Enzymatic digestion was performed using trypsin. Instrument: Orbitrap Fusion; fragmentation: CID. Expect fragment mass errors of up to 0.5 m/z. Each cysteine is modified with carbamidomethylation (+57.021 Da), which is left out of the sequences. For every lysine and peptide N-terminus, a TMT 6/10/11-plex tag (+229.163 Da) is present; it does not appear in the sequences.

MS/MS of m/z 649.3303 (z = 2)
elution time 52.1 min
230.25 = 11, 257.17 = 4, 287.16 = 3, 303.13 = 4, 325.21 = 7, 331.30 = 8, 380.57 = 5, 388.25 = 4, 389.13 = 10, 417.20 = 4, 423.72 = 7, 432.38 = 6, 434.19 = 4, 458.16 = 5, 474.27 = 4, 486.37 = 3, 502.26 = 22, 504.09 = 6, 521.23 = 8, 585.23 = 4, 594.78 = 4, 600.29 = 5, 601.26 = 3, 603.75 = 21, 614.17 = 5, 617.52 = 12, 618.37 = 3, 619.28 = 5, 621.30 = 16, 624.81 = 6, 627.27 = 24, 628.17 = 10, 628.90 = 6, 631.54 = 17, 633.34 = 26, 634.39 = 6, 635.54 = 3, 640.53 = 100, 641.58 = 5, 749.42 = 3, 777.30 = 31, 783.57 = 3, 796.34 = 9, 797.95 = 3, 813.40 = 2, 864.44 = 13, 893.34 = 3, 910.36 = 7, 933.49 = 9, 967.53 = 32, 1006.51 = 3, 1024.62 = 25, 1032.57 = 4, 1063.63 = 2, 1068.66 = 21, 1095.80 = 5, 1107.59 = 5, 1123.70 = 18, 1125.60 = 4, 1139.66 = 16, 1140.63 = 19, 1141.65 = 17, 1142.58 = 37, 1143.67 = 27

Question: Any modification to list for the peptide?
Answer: No modification to report.

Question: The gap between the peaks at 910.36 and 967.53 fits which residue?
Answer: The peaks are 57.17 apart, matching glycine (G) with residue mass 57.02.

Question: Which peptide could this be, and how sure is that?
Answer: TGNFQSCVR, 99%

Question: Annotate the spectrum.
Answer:
434.19,y3
521.23,y4
796.34,y6
910.36,y7
967.53,y8
331.30,b1
388.25,b2
502.26,b3
777.30,b5
864.44,b6
1024.62,b7
1123.70,b8
257.17,y2-NH3
417.20,y3-NH3
893.34,y7-NH3
1006.51,b7-H2O
303.13,a1
474.27,a3
621.30,a4
749.42,a5
640.53,prec-H2O 2+

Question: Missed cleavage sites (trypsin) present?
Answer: No, none.